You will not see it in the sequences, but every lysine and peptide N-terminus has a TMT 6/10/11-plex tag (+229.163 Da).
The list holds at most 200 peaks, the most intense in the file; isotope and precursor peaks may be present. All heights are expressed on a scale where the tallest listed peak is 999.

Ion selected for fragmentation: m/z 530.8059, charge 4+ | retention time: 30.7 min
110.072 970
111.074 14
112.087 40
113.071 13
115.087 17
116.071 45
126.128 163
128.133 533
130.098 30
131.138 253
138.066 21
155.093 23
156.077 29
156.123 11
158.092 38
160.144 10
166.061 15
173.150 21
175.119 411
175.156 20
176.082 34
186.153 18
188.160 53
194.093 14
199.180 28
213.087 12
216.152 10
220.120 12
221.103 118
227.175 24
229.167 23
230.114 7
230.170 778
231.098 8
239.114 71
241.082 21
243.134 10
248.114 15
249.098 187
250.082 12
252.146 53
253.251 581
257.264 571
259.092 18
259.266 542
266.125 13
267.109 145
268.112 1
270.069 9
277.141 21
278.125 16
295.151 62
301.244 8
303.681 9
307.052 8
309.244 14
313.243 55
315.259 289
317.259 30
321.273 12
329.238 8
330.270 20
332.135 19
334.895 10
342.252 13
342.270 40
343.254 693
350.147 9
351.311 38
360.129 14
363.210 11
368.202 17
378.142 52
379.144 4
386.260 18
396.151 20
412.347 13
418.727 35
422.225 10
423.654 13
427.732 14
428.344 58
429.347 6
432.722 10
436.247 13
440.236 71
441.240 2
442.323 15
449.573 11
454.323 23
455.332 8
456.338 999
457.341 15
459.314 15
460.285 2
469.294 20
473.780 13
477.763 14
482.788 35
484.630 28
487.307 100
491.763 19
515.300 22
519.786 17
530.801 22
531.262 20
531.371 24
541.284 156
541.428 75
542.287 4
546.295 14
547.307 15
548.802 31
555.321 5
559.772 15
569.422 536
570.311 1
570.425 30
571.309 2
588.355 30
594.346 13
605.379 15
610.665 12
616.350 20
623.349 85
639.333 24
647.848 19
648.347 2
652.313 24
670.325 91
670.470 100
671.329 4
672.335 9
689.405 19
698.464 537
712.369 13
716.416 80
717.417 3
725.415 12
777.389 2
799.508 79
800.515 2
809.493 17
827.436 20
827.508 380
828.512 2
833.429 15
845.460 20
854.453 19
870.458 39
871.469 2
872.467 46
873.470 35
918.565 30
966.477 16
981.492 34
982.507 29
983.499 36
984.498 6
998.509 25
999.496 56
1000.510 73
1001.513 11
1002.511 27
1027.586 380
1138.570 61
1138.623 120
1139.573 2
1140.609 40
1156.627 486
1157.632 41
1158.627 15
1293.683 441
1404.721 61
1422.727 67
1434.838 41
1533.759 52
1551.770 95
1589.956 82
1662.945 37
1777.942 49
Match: ILLEEHEKETQHR - highly likely
PTMs: only the fixed ones; Formula: C87[13C]8H156N24[15N]2O28; Bonds covered: 11 of 12; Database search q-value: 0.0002; Precursor neutral mass: 2119.194 Da; Stretches of unproven order: Q11-H12
Fragment ions: b2 at 456.34 | imm. H at 110.07 | whole tag at 230.17 | b1 at 343.25 | b4 at 698.46 | b3 at 569.42 | reporter at 128.13 | y7 at 1156.63 | y8 at 1293.68 | y1 at 175.12 | b5 at 827.51 | y6 at 1027.59 | a1 at 315.26 | reporter at 131.14 | int. EH-H2O at 249.10 | reporter at 126.13 | y4 at 541.28 | int. EH at 267.11 | y7-H2O at 1138.62 | a4 at 670.47 | int. EK at 487.31 | y10 at 1551.77 | y5 at 670.33 | int. KETQ at 716.42 | a5 at 799.51 | a3 at 541.43 | int. EH-CO at 239.11 | y3 at 440.24 | y9 at 1422.73 | y2-NH3 at 295.15 | y9-H2O at 1404.72 | a2 at 428.34 | y10-H2O at 1533.76 | int. EEH-H2O at 378.14 | y12 at 1777.94 | y7 iso1 at 1157.63 | imm. R-NH3 at 112.09 | y1-NH3 at 158.09 | b10-H2O at 1662.95 | b6^2 at 482.79 | b3 iso1 at 570.43 | int. KET at 588.36 | int. LL-CO at 199.18 | int. LL at 227.18 | y5-H2O at 652.31 | prec^4 at 530.80 | int. EE-H2O at 241.08 | int. EKE at 616.35 | int. EEH at 396.15 | int. EK-H2O at 469.29 | int. EE at 259.09 | b5-H2O at 809.49 | y7 iso2 at 1158.63 | int. EK-CO at 459.31 | b7^2 at 547.31 | b2 iso1 at 457.34 | imm. H iso1 at 111.07 | int. QH at 266.13 | b6-H2O^2 at 473.78 | int. ET-H2O at 213.09 | y3-H2O at 422.23 | int. LE at 243.13 | int. ET at 231.10 | int. TQ at 230.11 | a2 iso1 at 429.35 | y5 iso1 at 671.33 | int. EEH-H2O iso1 at 379.14 | y4 iso1 at 542.29 | int. KETQ iso1 at 717.42 | b5 iso1 at 828.51 | a5 iso1 at 800.52 | y3 iso1 at 441.24 | int. EH iso1 at 268.11

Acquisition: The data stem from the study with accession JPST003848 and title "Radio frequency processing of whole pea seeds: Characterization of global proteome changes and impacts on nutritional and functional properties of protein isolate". The sample derives from Lathyrus oleraceus subsp. oleraceus. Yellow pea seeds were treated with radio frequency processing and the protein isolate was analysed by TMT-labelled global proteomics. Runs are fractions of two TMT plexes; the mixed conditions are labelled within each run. The peptides come from proteins digested with trypsin. Acquired on Q Exactive.